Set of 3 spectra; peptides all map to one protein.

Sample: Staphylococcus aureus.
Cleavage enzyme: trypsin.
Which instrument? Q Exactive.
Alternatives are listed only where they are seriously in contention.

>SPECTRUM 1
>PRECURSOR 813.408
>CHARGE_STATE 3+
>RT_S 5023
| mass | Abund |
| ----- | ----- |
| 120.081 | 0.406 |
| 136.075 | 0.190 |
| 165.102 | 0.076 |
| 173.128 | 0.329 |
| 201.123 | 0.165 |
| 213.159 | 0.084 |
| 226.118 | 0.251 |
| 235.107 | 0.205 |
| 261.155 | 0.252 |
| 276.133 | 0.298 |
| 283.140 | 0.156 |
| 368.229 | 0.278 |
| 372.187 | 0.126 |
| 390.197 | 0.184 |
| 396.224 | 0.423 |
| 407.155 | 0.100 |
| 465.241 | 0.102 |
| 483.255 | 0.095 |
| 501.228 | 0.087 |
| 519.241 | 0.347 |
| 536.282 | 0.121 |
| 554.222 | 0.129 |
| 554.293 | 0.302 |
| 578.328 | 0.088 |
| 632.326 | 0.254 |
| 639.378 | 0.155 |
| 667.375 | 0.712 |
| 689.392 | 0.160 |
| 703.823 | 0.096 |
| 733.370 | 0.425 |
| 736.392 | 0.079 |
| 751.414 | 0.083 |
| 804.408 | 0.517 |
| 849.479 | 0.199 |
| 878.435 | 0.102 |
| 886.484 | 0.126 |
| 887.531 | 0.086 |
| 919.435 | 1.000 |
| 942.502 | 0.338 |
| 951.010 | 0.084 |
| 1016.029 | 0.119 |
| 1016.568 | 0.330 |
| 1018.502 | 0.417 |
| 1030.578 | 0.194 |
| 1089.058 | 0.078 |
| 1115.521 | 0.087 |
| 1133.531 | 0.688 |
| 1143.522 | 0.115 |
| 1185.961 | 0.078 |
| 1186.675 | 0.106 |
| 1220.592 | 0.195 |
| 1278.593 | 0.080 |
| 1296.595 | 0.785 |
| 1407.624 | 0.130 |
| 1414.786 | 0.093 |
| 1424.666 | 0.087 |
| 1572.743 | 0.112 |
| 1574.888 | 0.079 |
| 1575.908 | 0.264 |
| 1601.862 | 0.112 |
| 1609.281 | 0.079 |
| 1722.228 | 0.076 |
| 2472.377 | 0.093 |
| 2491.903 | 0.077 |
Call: SIPQGISALFQYDVDATLEENK (very high, 98%)
Ion assignments: 919.435 = y8, 1296.595 = y11, 1133.531 = y10, 804.408 = y7, 733.370 = y6, 396.224 = internal IPQG, 1018.502 = y9, 120.081 = imm. F, 519.241 = y4, 173.128 = a2, 554.293 = internal PQGISA, 276.133 = internal FQ, 632.326 = y5, 261.155 = y2, 226.118 = internal PQ, 849.479 = b9-18, 136.075 = imm. Y, 390.197 = y3, 201.123 = b2, 283.140 = internal PQG, 1407.624 = y12-17, 554.222 = internal FQYD, 372.187 = y3-18, 465.241 = b5-18, 407.155 = internal QYD, 703.823 = y12-18^2, 483.255 = b5, 578.328 = b6-18, 1115.521 = y10-18, 501.228 = y4-18, 1278.593 = y11-18, 736.392 = b8-18

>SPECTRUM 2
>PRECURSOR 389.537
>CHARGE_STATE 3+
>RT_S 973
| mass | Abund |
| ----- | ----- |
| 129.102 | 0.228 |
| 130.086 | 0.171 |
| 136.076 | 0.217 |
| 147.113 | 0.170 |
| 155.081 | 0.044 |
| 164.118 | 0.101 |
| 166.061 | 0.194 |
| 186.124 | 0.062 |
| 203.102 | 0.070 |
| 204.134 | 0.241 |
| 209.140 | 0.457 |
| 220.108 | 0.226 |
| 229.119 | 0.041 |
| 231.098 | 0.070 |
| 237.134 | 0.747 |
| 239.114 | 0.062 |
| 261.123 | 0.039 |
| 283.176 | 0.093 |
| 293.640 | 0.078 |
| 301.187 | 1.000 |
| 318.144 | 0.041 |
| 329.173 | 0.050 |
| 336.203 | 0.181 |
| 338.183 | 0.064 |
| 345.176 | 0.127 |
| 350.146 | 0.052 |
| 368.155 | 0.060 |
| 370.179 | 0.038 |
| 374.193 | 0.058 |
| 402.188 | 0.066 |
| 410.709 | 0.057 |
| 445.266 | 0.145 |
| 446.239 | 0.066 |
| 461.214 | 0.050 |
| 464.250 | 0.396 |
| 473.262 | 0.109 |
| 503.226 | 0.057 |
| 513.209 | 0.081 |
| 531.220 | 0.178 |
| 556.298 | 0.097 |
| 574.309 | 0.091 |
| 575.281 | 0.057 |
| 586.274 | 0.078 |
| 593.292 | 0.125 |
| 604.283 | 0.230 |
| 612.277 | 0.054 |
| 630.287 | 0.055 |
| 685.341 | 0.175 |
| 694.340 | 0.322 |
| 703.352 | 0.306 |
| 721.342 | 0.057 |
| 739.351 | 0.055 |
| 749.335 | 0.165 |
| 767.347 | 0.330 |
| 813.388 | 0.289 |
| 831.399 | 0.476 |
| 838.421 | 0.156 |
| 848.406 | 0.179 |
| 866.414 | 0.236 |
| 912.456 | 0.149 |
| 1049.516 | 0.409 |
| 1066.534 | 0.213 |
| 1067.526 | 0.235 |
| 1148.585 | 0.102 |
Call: VHVHTEYPGK (very high, 99%)
Ion assignments: 301.187 = y3, 237.134 = b2, 831.399 = y7, 209.140 = a2, 1049.516 = y9-18, 464.250 = y4, 694.340 = y6, 703.352 = b6, 813.388 = y7-18, 204.134 = y2, 866.414 = b7, 1067.526 = y9, 129.102 = y1-18, 136.076 = imm. Y, 336.203 = b3, 848.406 = b7-18, 531.220 = internal HTEY, 685.341 = b6-18, 130.086 = y1-17, 147.113 = y1, 838.421 = a7, 912.456 = y8-18, 445.266 = a4, 593.292 = y5, 473.262 = b4, 556.298 = b5-18, 283.176 = y3-18, 574.309 = b5, 231.098 = internal TE, 203.102 = internal TE-28, 446.239 = y4-18, 338.183 = internal VHT, 186.124 = y2-18, 239.114 = internal HT, 368.155 = internal HTE, 374.193 = internal HVH, 575.281 = y5-18, 350.146 = internal HTE-18, 155.081 = internal PG, 318.144 = internal YPG, 261.123 = internal YP

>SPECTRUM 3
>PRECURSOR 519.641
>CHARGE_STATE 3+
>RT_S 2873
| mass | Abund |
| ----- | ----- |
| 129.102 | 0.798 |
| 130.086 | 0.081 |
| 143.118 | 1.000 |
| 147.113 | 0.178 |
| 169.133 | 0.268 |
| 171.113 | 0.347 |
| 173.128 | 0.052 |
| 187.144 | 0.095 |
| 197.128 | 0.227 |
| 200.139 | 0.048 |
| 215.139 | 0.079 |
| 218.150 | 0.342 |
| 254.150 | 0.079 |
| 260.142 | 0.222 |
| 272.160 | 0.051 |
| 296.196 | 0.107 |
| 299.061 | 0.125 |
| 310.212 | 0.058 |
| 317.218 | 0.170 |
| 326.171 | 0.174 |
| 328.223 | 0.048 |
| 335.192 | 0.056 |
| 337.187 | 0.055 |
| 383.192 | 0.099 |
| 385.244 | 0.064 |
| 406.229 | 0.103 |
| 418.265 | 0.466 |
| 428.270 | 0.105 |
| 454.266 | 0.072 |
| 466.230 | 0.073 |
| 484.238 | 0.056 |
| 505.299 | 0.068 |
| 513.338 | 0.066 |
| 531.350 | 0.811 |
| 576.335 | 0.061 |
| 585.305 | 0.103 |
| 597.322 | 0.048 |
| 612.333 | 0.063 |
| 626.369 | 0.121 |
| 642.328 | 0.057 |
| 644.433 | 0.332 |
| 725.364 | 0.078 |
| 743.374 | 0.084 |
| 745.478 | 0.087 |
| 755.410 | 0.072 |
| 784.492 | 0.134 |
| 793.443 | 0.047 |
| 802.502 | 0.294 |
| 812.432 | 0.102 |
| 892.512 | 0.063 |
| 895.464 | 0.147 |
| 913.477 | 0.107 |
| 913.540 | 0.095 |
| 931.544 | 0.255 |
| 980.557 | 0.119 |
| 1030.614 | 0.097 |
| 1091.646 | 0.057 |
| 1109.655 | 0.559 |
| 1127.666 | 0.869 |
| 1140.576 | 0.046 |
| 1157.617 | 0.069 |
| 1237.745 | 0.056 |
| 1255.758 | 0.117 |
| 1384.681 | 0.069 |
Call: AVMKPVEGTILTVAK (very high, 99%)
Ion assignments: 143.118 = a2, 1127.666 = y11, 531.350 = y5, 129.102 = y1-18, 1109.655 = y11-18, 418.265 = y4, 171.113 = b2, 218.150 = y2, 644.433 = y6, 802.502 = y8, 169.133 = internal PV-28, 931.544 = y9, 197.128 = internal PV, 260.142 = internal MK, 147.113 = y1, 326.171 = internal PVE, 317.218 = y3, 895.464 = b9-18, 784.492 = y8-18, 626.369 = b6, 1255.758 = y12, 913.477 = b9, 812.432 = b8, 383.192 = internal PVEG, 1030.614 = y10, 187.144 = internal TI-28, 913.540 = y9-18, 745.478 = y7, 130.086 = y1-17, 215.139 = internal TI, 254.150 = internal GTI-18, 755.410 = b7, 454.266 = internal KPVE, 513.338 = y5-18, 385.244 = internal GTIL, 612.333 = b12-17^2, 310.212 = internal TIL-18, 1237.745 = y12-18, 484.238 = internal PVEGT, 272.160 = internal GTI, 200.139 = y2-18, 597.322 = internal PVEGTI, 328.223 = internal TIL
Further peaks fit a co-eluting peptide: EADHTLLLHAGPEIAVASTK/4 at m/z 519.03, with 335.192 = y3, 406.229 = y4, 505.299 = y5, 576.335 = y6, 1384.681 = b13

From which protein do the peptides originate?
Uncharacterized protein SAV1226 (SAV1226, Q99UP2).

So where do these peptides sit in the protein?
AVMKPVEGTILTVAK (123-137), VHVHTEYPGK (281-290), SIPQGISALFQYDVDATLEENK (413-434).

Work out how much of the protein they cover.
Of 548 residues, they cover 47 (9%).